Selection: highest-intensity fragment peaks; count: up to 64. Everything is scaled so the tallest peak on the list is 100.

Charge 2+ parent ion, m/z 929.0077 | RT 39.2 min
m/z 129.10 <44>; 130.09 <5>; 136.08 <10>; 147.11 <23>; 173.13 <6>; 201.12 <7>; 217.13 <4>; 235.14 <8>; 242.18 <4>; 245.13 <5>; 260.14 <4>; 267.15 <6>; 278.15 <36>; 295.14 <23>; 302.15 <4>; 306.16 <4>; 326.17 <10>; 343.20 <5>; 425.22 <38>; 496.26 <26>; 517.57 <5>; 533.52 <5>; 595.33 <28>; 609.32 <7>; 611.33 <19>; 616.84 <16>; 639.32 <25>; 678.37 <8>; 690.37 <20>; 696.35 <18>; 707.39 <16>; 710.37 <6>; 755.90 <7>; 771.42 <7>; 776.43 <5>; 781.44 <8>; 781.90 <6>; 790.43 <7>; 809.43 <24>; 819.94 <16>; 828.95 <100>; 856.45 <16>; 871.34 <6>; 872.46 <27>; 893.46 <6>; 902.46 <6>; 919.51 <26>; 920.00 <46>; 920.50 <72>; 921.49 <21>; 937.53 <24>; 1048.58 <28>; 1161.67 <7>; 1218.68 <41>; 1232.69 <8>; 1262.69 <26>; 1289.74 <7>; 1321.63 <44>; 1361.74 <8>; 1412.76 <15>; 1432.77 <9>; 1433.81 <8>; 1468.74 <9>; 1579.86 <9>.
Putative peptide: ISPFGHGLKPLDVAFMK
Assignment confidence: very strong
Close rivals: none found
PTMs: none; Chemical formula: C88H137N21O21S; Theoretical neutral mass: 1856.0019 Da; Mass error: -0.5 ppm; Matched intensity: 76%; Source protein: Septin-2 (SEPTIN2, Q15019); Organism: Homo sapiens; Observed mass: 1856.001 Da; Residues whose order the peaks leave open: P3-F4, P10-L11
Peak annotations: {"y15^2+": 828.95, "y8": 920.50, "p-18^2+": 920.00, "y1-18": 129.10, "y11": 1218.68, "y3": 425.22, "y2": 278.15, "y5": 595.33, "y9": 1048.58, "y16^2+": 872.46, "y4": 496.26, "b12": 1262.69, "b9-18": 919.51, "b6": 639.32, "b8": 809.43, "b9": 937.53, "y1": 147.11, "a6": 611.33, "b7": 696.35, "y15-18^2+": 819.94, "y13": 1412.76, "internal PLD": 326.17, "b14": 1432.77, "b15": 1579.86, "y12^2+": 678.37, "b13": 1361.74, "b15-18^2+": 781.44, "y14-18^2+": 771.42, "internal PFGHGL": 609.32, "y10": 1161.67, "b2": 201.12, "b15^2+": 790.43, "a2": 173.13, "y6": 710.37, "internal PF": 245.13, "y1-17": 130.09, "internal PFG": 302.15, "y2-18": 260.14, "internal PF-28": 217.13, "internal LK": 242.18}

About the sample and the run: Source species: Homo sapiens. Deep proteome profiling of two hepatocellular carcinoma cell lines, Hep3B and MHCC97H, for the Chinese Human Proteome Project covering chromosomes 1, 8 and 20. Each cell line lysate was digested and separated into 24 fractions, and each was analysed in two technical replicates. The sample: run type: fraction series; strain: Hep3B; material: cells; health: hepatocellular carcinoma; method: Q Exactive, data-dependent LC-MS/MS; fraction: fraction 19. Precursor fragmentation: HCD.